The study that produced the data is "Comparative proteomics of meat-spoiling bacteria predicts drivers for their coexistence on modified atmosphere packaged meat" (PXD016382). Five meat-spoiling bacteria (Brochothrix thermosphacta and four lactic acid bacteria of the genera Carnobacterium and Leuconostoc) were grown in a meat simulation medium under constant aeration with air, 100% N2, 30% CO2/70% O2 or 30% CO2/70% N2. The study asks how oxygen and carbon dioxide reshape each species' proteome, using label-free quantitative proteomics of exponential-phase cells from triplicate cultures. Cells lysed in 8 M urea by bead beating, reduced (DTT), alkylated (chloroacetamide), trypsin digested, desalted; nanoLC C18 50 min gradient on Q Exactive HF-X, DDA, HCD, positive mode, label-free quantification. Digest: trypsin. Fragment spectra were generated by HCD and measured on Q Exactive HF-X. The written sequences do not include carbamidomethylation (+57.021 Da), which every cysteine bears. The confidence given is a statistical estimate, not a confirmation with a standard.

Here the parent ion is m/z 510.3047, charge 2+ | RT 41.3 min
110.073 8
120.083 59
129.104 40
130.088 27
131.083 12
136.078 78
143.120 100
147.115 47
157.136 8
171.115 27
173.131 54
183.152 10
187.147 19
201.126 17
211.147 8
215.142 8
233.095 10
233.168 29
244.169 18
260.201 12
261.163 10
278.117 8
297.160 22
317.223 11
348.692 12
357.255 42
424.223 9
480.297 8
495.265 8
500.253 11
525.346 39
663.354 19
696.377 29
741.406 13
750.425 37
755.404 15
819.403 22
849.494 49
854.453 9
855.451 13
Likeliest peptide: GLVD[Dehydrated]GAPAPIK
Certainty: 85%
Alternatives: something else [15%]
Modifications: dehydration on D4; Formula: C47H78N12O13; Theoretical neutral mass: 1018.5811 Da; Intensity explained: 51%; Bonds covered: 7 of 10; Taxon: Carnobacterium maltaromaticum
Peak annotations: 129.104 (y1-H2O+) | 130.088 (y1-NH3+) | 143.120 (a2+) | 147.115 (y1+) | 171.115 (b2+) | 183.152 (internal PI-CO) | 211.147 (internal PI) | 260.201 (y2+) | 297.160 (internal GAPA) | 357.255 (y3+) | 424.223 (b5+) | 495.265 (b6+) | 525.346 (y5+) | 663.354 (b8+) | 750.425 (y8+) | 849.494 (y9+)